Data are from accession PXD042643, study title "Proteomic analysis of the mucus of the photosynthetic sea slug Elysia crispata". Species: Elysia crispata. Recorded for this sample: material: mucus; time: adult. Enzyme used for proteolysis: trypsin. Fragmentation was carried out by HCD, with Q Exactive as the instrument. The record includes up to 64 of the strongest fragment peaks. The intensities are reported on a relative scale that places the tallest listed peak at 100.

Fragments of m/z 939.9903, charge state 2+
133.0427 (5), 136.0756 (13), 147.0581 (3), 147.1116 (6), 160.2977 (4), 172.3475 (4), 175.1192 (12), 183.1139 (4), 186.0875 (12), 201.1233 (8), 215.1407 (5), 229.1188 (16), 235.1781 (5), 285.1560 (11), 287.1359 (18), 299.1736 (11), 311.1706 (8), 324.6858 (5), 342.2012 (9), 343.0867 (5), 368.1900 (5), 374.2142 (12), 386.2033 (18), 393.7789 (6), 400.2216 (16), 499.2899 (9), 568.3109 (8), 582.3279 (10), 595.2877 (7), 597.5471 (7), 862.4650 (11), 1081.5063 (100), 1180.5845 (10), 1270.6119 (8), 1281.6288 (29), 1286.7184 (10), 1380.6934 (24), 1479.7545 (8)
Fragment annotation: 175.1192: y1; 374.2142: y3; 1081.5063: y9; 1180.5845: y10; 1281.6288: y11; 1380.6934: y12; 1479.7545: y13; 215.1407: b2; 400.2216: b4; 499.2899: b5; 311.1706: b3-H2O; 183.1139: VT-H2O internal; 186.0875: NA internal; 201.1233: VT internal; 285.1560: NAV internal; 287.1359: TNA internal; 386.2033: TNAV internal; 136.0756: Y immonium
Proposed peptide: ITNAVVTVPAYFNDAQR, probability 99%
Modifications: none; Molecular formula: C84H131N23O26; Calculated monoisotopic mass: 1877.9636 Da; Error: +1.3 ppm; Explained intensity: 68%; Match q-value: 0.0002; Source protein: Uncharacterized protein (RRG08_029548, A0AAE0XWC5); Protein positions: 186-202; Neutral mass: 1877.966 Da; Order not fixed by the main ion series: I1-T2, N3-A4, P9-D14, A15-Q16